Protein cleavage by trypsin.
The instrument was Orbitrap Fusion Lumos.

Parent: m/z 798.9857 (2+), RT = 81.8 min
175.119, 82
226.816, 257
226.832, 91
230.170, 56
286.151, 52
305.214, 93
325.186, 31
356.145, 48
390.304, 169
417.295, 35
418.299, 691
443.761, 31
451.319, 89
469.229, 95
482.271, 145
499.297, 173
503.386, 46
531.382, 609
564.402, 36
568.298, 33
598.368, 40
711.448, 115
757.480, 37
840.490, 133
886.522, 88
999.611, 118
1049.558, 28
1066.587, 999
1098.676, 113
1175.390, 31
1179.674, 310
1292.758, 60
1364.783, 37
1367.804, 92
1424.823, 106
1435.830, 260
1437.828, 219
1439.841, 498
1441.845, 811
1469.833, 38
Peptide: (tmtpro)-LIPEELVPVQR
Est. probability: 0.99
Close rivals: none
Molecular formula: C67[13C]7H126N16[15N]2O20
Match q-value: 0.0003
Peak labels: 1066.587 y9; 418.299 b1; 531.382 b2; 1179.674 y10; 499.297 y4; 390.304 a1; 482.271 y4-NH3; 840.490 y7; 999.611 b6; 711.448 y6; 1098.676 b7; 469.229 internal-IPEE; 305.214 whole tag; 886.522 b5; 175.119 y1; 286.151 y2-NH3; 356.145 internal-PEE; 503.386 a2; 598.368 y5; 757.480 b4; 568.298 internal-PEELV; 325.186 internal-PVQ; 1049.558 y9-NH3